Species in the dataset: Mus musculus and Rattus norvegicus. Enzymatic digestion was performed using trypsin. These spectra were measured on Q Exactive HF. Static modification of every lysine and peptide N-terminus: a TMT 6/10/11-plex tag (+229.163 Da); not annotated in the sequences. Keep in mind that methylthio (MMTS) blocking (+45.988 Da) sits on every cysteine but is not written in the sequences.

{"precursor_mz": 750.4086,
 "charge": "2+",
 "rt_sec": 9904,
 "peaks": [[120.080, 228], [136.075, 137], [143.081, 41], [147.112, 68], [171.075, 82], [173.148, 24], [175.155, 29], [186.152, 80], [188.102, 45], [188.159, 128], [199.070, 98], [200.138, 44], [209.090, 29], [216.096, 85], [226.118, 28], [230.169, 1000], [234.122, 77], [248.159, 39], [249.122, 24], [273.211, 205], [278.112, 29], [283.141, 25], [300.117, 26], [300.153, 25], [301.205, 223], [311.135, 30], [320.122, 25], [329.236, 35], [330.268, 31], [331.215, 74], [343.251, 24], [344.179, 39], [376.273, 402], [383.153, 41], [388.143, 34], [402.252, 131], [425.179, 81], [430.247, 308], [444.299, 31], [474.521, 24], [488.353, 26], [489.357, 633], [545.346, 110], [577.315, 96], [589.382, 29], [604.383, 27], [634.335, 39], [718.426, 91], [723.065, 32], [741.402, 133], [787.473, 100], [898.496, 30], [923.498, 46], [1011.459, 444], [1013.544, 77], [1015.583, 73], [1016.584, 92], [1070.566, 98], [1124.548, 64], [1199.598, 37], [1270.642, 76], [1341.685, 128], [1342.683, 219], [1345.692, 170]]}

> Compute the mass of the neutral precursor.
First m/z − 1.00728, then × 2: 1498.803 Da.

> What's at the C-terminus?
K (lysine).

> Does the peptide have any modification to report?
Modifications to report: none.

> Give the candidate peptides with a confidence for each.
1. AEFGDFDIK	firm, 99%

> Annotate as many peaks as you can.
- 376.273: y1
- 489.357: y2
- 604.383: y3
- 923.498: y6
- 1070.566: y7
- 1199.598: y8
- 301.205: b1
- 430.247: b2
- 577.315: b3
- 634.335: b4
- 1011.459: b7
- 1124.548: b8
- 273.211: a1
- 402.252: a2
- 741.402: precursor-H2O²⁺
- 320.122: internal FGD
- 120.080: imm(F)
- 230.169: cleaved tag
Probable co-eluting peptide: TITLEVEPSDTIENVK/3 at m/z 749.42, with b2 444.299, b3 545.346, y3 589.382, y4 718.426, b5 787.473, b7 1015.583